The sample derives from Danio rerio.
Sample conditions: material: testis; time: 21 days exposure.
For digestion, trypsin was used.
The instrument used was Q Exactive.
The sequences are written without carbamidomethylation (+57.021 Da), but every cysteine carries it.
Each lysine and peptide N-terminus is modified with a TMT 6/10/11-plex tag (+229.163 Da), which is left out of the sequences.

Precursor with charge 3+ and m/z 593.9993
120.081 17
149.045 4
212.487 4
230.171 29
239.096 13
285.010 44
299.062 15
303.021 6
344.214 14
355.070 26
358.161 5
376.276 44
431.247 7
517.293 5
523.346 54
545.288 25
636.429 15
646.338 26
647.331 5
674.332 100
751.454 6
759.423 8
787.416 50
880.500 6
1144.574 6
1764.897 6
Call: NSNELIEDLFK
ID confidence: 99%
PTMs: only the fixed ones; From protein: NSFL1 cofactor p47 (nsfl1c, Q5U3U1); Position in protein: 113-123; Taxon: Danio rerio
Ions assigned:
120.081,imm(F)
230.171,tag ion
344.214,b1
358.161,internal IED
376.276,y1
431.247,b2
517.293,a3
523.346,y2
545.288,b3
636.429,y3
646.338,a4
674.332,b4
751.454,y4
759.423,a5
787.416,b5
880.500,y5
1144.574,b8